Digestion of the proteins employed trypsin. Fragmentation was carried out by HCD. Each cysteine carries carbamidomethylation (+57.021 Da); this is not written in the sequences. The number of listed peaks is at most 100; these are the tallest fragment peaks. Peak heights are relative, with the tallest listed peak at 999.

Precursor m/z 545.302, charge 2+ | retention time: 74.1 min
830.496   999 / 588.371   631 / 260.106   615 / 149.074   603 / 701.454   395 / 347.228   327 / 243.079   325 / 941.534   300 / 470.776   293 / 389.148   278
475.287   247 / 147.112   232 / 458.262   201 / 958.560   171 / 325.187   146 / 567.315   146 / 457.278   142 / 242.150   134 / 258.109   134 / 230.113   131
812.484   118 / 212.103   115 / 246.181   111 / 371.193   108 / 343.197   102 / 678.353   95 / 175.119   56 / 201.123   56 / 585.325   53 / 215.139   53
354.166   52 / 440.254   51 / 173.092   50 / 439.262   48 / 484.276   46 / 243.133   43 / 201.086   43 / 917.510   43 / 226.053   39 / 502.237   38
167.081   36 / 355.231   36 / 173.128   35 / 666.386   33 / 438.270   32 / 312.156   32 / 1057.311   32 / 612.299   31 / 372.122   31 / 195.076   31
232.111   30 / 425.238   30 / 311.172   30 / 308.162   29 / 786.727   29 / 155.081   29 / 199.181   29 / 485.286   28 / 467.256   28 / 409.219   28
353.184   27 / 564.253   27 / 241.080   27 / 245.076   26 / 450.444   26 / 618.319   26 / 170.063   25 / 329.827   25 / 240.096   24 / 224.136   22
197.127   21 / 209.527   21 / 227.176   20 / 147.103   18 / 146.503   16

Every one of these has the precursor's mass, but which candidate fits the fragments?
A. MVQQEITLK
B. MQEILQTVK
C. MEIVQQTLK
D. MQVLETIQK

Result: B, MQEILQTVK. Looking at matched b and y ions, we get 2 for A, 11 for B, 2 for C and 4 for D.

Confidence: very strong, 99%
Interpreted peaks: 147.112: y1 | 173.128: internal-TV-CO | 199.181: internal-IL-CO | 201.123: internal-TV | 212.103: internal-QT-H2O | 215.139: internal-EI-CO | 227.176: internal-IL | 230.113: internal-QT | 232.111: a2 | 240.096: internal-QE-H2O | 242.150: internal-LQ | 243.079: b2-NH3 | 243.133: internal-EI | 246.181: y2 | 258.109: internal-QE | 260.106: b2 | 325.187: internal-LQT-H2O | 343.197: internal-LQT | 347.228: y3 | 353.184: internal-QEI-H2O | 355.231: internal-ILQ | 371.193: internal-QEI | 372.122: b3-NH3 | 389.148: b3 | 457.278: y4-H2O | 458.262: y4-NH3 | 470.776: y8-H2O++ | 475.287: y4 | 484.276: internal-QEIL | 502.237: b4 | 588.371: y5 | 701.454: y6 | 812.484: y7-H2O | 830.496: y7 | 941.534: y8-NH3 | 958.560: y8